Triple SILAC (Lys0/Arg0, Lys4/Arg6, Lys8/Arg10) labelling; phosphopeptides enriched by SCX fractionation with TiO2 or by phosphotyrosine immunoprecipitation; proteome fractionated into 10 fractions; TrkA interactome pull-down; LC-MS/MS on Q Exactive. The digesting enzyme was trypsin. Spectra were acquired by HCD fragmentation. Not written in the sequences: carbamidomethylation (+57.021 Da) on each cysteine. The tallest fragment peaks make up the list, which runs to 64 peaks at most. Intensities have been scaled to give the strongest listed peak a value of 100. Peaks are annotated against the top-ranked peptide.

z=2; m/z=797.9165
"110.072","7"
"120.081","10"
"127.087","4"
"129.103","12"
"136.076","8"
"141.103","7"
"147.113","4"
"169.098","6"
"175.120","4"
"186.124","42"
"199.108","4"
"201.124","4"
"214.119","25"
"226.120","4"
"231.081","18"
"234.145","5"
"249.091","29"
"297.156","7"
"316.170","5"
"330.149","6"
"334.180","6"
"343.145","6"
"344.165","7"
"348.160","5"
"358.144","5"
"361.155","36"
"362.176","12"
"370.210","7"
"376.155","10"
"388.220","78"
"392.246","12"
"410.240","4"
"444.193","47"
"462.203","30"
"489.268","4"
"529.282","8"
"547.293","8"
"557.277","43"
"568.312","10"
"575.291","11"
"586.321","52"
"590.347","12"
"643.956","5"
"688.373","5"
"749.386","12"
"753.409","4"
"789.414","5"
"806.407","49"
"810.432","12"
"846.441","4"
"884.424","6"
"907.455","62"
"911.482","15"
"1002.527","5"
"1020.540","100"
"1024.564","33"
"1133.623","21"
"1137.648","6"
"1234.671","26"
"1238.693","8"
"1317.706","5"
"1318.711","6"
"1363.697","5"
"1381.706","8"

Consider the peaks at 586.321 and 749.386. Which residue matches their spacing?
The gap comes to 163.065. The residue that fits is tyrosine (Y), residue mass 163.063.

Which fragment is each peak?
147.113  y1
234.145  y2
388.220  y4
489.268  y5
586.321  y6
749.386  y7
806.407  y8
907.455  y9
1020.540  y10
1133.623  y11
1234.671  y12
1381.706  y13
214.119  b2
361.155  b3
462.203  b4
575.291  b5
688.373  b6
789.414  b7
846.441  b8
129.103  y1-18
370.210  y4-18
568.312  y6-18
1002.527  y10-18
1317.706  y13-64
1363.697  y13-18
297.156  b3-64
343.145  b3-18
444.193  b4-18
557.277  b5-18
186.124  a2
547.293  a5
199.108  int(PT)
231.081  int(M[Oxidation]T-18)
249.091  int(M[Oxidation]T)
330.149  int(VM[Oxidation]T-18)
344.165  int(M[Oxidation]TI-18)
348.160  int(VM[Oxidation]T)
362.176  int(M[Oxidation]TI)
136.076  Y immonium
1318.711  y13-64 M+1

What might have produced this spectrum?
NVM[Oxidation]TIITGYPTPGSK, 99%

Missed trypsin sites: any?
No.

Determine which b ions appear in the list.
b2, b3, b4, b5, b6, b7 and b8.

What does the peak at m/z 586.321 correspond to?
m/z 586.321 is due to y6, that is, the last 6 residues (PTPGSK), charge 1+.